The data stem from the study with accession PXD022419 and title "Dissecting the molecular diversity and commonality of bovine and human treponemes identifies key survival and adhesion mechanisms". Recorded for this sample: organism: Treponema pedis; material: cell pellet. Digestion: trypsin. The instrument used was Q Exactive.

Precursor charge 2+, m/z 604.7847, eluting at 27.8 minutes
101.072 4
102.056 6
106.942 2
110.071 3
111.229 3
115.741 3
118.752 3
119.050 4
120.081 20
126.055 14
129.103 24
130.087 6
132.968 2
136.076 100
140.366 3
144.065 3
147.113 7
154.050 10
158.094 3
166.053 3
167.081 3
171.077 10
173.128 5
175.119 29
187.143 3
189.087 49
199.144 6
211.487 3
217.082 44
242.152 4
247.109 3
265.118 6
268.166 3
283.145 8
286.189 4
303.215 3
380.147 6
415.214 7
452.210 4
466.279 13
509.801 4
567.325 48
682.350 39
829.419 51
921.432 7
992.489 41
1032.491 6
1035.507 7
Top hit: SEYFDTYKR
Match confidence: 99%
Modified residues: none | Precursor mass error: +3.2 ppm | Matched intensity: 74% | Bond coverage: 7 of 8 | Source protein: Uncharacterized protein (TPE_1918, S5ZP45) | Residues: 778-786 | Observed mass: 1207.555 Da | Order taken from the database: S1-E2
Fragment annotation:
mz,ion
175.119,y1
303.215,y2
466.279,y3
567.325,y4
682.350,y5
829.419,y6
415.214,y6^2
992.489,y7
217.082,b2
380.147,b3
158.094,y1-NH3
286.189,y2-NH3
189.087,a2
247.109,internal TY-H2O
265.118,internal TY
102.056,immonium E
120.081,immonium F
136.076,immonium Y